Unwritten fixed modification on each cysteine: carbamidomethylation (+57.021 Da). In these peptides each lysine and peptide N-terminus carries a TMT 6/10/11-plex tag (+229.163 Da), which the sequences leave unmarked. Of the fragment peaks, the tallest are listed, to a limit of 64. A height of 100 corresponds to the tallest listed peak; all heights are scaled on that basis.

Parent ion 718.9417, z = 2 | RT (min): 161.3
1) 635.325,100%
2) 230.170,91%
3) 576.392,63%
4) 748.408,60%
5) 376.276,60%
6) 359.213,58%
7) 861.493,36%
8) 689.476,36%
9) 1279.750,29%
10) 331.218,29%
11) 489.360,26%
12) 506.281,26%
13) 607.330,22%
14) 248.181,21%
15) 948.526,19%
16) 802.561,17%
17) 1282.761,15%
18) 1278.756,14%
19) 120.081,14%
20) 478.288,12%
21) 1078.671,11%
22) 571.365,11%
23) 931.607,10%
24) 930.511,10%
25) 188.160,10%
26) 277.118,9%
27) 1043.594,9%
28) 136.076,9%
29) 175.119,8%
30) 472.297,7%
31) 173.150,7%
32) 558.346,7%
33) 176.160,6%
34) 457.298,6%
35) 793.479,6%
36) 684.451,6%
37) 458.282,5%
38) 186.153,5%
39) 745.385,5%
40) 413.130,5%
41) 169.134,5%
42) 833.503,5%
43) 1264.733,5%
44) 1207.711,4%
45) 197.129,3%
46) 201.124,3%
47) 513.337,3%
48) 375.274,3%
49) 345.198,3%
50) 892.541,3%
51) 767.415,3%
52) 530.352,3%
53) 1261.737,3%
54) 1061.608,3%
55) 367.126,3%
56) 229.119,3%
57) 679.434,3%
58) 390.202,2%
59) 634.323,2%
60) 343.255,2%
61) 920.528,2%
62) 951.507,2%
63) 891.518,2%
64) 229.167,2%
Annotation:
* 120.08 = Imm-F
* 201.12 = int IS
* 230.17 = cleaved tag
* 277.12 = int FE
* 331.22 = a1
* 359.21 = b1
* 376.28 = y1
* 390.20 = int FEI
* 457.30 = y6-18(2+)
* 478.29 = a2
* 489.36 = y2
* 506.28 = b2
* 576.39 = y3
* 607.33 = a3
* 635.33 = b3
* 689.48 = y4
* 748.41 = b4
* 802.56 = y5
* 833.50 = a5
* 861.49 = b5
* 920.53 = a6
* 930.51 = b6-18
* 931.61 = y6
* 948.53 = b6
* 1043.59 = b7-18
* 1061.61 = b7
* 1078.67 = y7
Rank 1: EFEIISLK
ID confidence: confident, 99%
Formula: C62[13C]8H115N11[15N]2O18
Calculated monoisotopic mass: 1435.8692 Da
Precursor mass error: -0.3 ppm
Explained intensity: 76%
Cleavages seen: 7 of 7
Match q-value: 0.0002
Protein match: Nesprin-2 (SYNE2, Q8WXH0)
Species: Homo sapiens
Residues the ladder does not order: none

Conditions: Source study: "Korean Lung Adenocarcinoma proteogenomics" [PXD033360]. The biological material was derived from Homo sapiens. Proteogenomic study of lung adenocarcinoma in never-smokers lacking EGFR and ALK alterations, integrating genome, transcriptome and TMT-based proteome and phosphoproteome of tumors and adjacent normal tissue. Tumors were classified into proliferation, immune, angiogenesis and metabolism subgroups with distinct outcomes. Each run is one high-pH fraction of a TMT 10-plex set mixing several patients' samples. Recorded for this sample: material: lung tissue; clinical group: never-smoker lung adenocarcinoma without EGFR or ALK alteration; extract: tryptic peptides, high-pH reversed-phase fraction, global proteome; fraction: 4. The digest was prepared with trypsin. Spectra from Q Exactive, fragmentation method HCD.